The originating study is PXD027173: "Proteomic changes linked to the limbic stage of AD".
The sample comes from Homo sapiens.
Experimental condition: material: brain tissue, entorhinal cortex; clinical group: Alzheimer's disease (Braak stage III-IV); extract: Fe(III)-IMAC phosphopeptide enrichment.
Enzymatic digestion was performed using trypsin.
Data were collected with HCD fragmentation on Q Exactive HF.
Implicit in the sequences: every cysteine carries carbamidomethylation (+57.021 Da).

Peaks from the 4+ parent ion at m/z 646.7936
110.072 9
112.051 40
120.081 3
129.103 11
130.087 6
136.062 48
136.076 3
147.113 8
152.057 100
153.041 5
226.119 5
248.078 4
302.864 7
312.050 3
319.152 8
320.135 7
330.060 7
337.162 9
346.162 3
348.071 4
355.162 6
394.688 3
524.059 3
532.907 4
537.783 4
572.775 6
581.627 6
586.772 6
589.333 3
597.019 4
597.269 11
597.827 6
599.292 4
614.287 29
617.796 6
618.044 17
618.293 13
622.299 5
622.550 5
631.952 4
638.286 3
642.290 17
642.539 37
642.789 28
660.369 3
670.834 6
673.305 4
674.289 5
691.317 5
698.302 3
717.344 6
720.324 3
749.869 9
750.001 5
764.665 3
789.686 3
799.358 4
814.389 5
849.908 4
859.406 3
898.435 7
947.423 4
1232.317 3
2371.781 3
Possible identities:
  QAHPQEPAESAHEPRLS(ph)AEYEK	90%
Modified residues: phosphorylation on S17 | Elemental formula: C107H163N32O41P | Theoretical neutral mass: 2583.1391 Da | Error: +2.4 ppm | Share of listed intensity explained: 42% | Bonds covered: 9 of 21 | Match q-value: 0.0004 | Organism: Homo sapiens | Neutral mass: 2583.145 Da | Order not shown by the fragments: Q1-A2, P4-E6, S10-H12, P14-E21
Interpreted peaks:
Imm-H: 110.072
y1-18: 129.103
y1-17: 130.087
Imm-Y: 136.076
y1: 147.113
b3-18: 319.152
b3-17: 320.135
b3: 337.162
b6^2: 346.162
int(PQE): 355.162
b7^2: 394.688
y13^3: 532.907
y9-98^2: 537.783
y9^2: 586.772
y20^4: 597.019
y20^4 M+1: 597.269
parent-98^4: 622.299
parent-98^4 M+1: 622.550
y16^3: 631.952
b12^2: 642.290
parent-17^4: 642.539
parent-17^4 M+1: 642.789
y11-98^2: 670.834
b6-18: 673.305
b6-17: 674.289
b6: 691.317
b13-17^2: 698.302
y13-98^2: 749.869
y19^3: 750.001
y14-98^2: 814.389
y15-98^2: 849.908
b8: 859.406
y16-98^2: 898.435
y16^2: 947.423